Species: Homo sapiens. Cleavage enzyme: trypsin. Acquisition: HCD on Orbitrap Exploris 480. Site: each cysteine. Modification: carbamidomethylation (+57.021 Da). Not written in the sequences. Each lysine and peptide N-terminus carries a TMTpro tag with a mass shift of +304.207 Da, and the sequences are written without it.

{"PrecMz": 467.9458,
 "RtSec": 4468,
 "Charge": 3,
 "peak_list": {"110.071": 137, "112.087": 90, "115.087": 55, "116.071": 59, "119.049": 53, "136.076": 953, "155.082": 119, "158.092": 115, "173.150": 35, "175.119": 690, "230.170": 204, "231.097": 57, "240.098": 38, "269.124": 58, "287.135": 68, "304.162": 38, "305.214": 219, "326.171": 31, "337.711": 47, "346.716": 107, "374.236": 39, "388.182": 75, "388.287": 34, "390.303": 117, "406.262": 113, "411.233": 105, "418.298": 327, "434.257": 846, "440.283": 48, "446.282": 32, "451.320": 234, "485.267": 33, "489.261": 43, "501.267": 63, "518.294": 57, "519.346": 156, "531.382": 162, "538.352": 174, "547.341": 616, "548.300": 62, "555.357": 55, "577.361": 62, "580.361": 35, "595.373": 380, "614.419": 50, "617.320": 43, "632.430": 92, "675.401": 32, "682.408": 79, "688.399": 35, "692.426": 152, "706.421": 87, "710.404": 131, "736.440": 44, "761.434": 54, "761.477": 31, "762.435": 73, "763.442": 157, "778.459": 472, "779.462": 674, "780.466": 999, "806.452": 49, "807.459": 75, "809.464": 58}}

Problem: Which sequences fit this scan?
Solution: EIYPGSK
Confidence: almost certain
Other candidates: none

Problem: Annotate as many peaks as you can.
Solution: 136.076: immonium Y, 305.214: cleaved tag, 337.711: y4-18^2, 346.716: y4^2, 406.262: a1, 434.257: b1, 451.320: y1, 519.346: a2, 538.352: y2, 547.341: b2, 577.361: y3-18, 595.373: y3, 675.401: y4-17, 682.408: a3, 692.426: y4, 710.404: b3, 779.462: a4, 807.459: b4

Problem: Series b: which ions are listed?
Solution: b1, b2, b3 and b4.